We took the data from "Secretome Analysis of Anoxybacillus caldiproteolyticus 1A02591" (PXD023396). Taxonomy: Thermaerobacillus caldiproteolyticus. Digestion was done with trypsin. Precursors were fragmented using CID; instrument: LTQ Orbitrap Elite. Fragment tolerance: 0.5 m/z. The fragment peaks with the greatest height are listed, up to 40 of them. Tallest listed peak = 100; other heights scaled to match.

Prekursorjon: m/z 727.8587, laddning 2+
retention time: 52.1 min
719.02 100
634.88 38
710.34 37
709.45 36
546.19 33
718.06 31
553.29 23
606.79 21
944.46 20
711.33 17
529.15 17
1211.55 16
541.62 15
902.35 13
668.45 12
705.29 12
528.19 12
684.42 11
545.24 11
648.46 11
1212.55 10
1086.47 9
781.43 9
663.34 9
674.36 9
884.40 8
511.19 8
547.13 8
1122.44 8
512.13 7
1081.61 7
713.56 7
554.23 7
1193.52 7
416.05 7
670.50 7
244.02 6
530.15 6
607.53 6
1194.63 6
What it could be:
1) EIMHYLDTHAPK - 99%
Precursor mass error: +0.3 ppm
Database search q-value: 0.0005
Taxon: Thermaerobacillus caldiproteolyticus
Residues the ladder does not order: T8-A10, P11-K12
Peak labels: y2+ (244.02); b4+ (511.19); y5+ (553.29); y5+ isotope (554.23); y11++ (663.34); y6+ (668.45); b5+ (674.36); precursor-H2O++ (719.02); y7+ (781.43); b7-H2O+ (884.40); b7+ (902.35); y8+ (944.46); y9+ (1081.61); b9-H2O+ (1122.44); b10-H2O+ (1193.52); b10+ (1211.55); y10+ (1212.55)